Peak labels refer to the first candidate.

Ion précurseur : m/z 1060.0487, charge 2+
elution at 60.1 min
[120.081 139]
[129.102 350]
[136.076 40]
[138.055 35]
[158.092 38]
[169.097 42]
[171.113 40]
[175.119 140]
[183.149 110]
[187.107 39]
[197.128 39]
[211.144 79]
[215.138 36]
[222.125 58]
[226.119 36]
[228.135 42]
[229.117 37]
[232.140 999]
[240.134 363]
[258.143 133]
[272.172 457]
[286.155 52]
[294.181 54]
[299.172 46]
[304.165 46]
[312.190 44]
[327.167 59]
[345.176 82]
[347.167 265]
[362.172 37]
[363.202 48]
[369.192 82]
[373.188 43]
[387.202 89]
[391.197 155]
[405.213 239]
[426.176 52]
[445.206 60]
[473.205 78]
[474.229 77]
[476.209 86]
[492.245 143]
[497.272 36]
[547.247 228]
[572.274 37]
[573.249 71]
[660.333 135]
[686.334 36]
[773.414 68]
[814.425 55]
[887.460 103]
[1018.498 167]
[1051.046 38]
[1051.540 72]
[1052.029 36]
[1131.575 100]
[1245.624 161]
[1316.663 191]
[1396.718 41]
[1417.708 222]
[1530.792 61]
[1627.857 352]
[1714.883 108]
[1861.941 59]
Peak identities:
- Imm-F, 120.081
- y1-NH3+, 158.092
- y1+, 175.119
- PL-CO internal, 183.149
- LT-H2O internal, 197.128
- PL internal, 211.144
- LT internal, 215.138
- NL internal, 228.135
- y2+, 232.140
- b2-H2O+, 240.134
- b2+, 258.143
- PLT-H2O internal, 294.181
- ANL internal, 299.172
- PLT internal, 312.190
- y3+, 347.167
- KFS internal, 363.202
- b3-H2O+, 387.202
- b3+, 405.213
- y4+, 476.209
- b4+, 492.245
- PLTAN internal, 497.272
- y5+, 547.247
- b5-NH3+, 572.274
- y6+, 660.333
- y7+, 773.414
- y15++, 814.425
- y8+, 887.460
- y9+, 1018.498
- prec-H2O++, 1051.046
- prec-NH3++, 1051.540
- y10+, 1131.575
- y11+, 1245.624
- y12+, 1316.663
- y13+, 1417.708
- y14+, 1530.792
- y15+, 1627.857
- y16+, 1714.883
- y17+, 1861.941
Hits:
  EKFSPLTANLMNLLAEN[Deamidated]GR (confidence 0.99)
Molecular formula: C92H151N25O30S
Intensity explained: 71%
Cleavages seen: 17 of 18
Protein: ATP synthase peripheral stalk subunit OSCP, mitochondrial (Atp5po, Q9DB20)
Protein's organism: Mus musculus

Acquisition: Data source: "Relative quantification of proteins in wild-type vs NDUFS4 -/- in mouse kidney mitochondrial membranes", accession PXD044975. The sample was taken from Mus musculus. Sample conditions: material: kidney mitochondrial membranes; genotype: Ndufs4 knockout (-/-); health: Leigh syndrome model; time: age 4-5 weeks. enzyme=trypsin. MS/MS on Q Exactive HF, fragmentation by HCD.